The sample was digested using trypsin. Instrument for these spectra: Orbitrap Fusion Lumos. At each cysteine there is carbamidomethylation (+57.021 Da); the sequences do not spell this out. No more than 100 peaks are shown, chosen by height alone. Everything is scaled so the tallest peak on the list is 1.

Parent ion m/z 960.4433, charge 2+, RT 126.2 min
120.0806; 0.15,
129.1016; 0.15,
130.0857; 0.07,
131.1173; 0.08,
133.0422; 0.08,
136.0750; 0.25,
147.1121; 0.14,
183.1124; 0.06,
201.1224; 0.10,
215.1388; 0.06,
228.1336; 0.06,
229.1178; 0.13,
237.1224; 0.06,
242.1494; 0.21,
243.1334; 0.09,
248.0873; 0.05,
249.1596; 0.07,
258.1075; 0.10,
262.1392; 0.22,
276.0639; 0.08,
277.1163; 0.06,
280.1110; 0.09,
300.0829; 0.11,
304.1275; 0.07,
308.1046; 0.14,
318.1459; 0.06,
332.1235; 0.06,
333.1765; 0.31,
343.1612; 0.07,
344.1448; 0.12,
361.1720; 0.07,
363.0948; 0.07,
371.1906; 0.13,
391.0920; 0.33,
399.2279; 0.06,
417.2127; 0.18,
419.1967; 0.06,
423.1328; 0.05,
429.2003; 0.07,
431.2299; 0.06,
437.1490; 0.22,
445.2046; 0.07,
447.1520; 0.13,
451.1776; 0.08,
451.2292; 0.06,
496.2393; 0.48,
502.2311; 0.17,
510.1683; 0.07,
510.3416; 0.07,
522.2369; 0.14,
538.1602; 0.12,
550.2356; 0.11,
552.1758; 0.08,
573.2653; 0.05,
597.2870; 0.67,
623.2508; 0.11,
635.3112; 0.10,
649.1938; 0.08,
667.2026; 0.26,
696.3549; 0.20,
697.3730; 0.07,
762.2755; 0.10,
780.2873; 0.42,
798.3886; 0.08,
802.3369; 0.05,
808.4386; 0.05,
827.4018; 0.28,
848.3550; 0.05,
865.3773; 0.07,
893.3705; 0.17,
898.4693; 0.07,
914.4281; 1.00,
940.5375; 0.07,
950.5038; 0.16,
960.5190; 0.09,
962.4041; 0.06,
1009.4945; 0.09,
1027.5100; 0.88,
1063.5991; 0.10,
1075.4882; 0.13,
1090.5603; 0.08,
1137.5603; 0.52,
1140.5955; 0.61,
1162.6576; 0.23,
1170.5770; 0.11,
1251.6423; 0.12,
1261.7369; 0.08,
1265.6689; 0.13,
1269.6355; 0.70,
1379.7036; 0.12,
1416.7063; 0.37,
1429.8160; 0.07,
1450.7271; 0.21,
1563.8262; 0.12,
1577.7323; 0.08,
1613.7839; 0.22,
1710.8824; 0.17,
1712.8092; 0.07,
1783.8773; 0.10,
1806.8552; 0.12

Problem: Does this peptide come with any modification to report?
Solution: Yes - deamidation on N2.

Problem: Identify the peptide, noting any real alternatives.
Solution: IN(+0.98)DCFELLSMVTYADK, probability 98%

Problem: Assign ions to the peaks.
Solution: 120.0806 = F immonium; 129.1016 = y(1)-H2O; 130.0857 = y(1)-NH3; 133.0422 = C(cam) immonium; 136.0750 = Y immonium; 147.1121 = y(1); 201.1224 = a(2); 215.1388 = int EL-CO; 229.1178 = b(2); 243.1334 = int EL; 262.1392 = y(2); 276.0639 = int DC; 277.1163 = int FE; 280.1110 = int CF-CO; 308.1046 = int CF; 318.1459 = int SMV; 333.1765 = y(3); 344.1448 = b(3); 391.0920 = int N(+0.98)DC; 419.1967 = int SMVT; 423.1328 = int DCF; 431.2299 = int LSMV; 437.1490 = int CFE; 496.2393 = y(4); 538.1602 = int N(+0.98)DCF; 550.2356 = int CFEL; 552.1758 = int DCFE; 597.2870 = y(5); 696.3549 = y(6); 762.2755 = b(6)-H2O; 780.2873 = b(6); 827.4018 = y(7); 865.3773 = a(7); 893.3705 = b(7); 914.4281 = y(8); 1009.4945 = y(9)-H2O; 1027.5100 = y(9); 1140.5955 = y(10); 1269.6355 = y(11); 1416.7063 = y(12)

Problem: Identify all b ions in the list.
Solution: b2, b3, b6 and b7.

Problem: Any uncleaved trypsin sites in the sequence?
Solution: No, none.